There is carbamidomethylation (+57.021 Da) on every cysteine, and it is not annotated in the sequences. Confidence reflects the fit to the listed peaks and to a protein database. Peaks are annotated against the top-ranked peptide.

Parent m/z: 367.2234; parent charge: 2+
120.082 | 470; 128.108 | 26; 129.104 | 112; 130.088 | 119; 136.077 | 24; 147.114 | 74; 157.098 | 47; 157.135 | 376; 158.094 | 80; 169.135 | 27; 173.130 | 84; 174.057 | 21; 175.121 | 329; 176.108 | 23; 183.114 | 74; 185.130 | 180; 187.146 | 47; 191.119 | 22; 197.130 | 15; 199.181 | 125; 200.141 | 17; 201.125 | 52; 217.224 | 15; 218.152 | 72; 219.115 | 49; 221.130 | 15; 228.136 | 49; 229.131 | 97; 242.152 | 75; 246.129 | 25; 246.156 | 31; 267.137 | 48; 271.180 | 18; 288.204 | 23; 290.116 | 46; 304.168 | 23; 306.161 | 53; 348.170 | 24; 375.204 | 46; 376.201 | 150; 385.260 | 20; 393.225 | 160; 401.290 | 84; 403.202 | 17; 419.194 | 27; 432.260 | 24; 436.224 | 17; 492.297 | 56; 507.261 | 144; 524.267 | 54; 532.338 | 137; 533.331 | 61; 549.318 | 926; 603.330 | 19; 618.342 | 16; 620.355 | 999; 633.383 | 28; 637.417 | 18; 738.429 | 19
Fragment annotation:
120.082	Imm-F
129.104	internal-GV-CO
157.098	internal-GV
157.135	a2
158.094	y1-NH3
175.121	y1
185.130	b2
191.119	internal-FA-CO
219.115	internal-FA
228.136	internal-AGV
229.131	y2-NH3
242.152	b3
246.156	y2
304.168	internal-GVF
375.204	internal-AGVF
376.201	y3-NH3
393.225	y3
492.297	y4
549.318	y5
603.330	y6-NH3
620.355	y6
Putative IDs:
* IAGVFAR: 99%
Chemical formula: C34H56N10O8
Theoretical neutral mass: 732.4283 Da
Mass error: +5.4 ppm
Explained intensity: 71%
Cleavages seen: 6 of 6
Observed mass: 732.432 Da
Residues the ladder does not order: none

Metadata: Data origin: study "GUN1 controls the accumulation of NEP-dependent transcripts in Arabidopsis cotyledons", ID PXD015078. The sample is from Arabidopsis thaliana. Sample conditions: strain: Col-0; genotype: wild type; material: seedlings (cotyledons); treatment: lincomycin; time: 6 days after sowing; extract: soluble protein fraction. The sample was digested using trypsin. MS used: Q Exactive.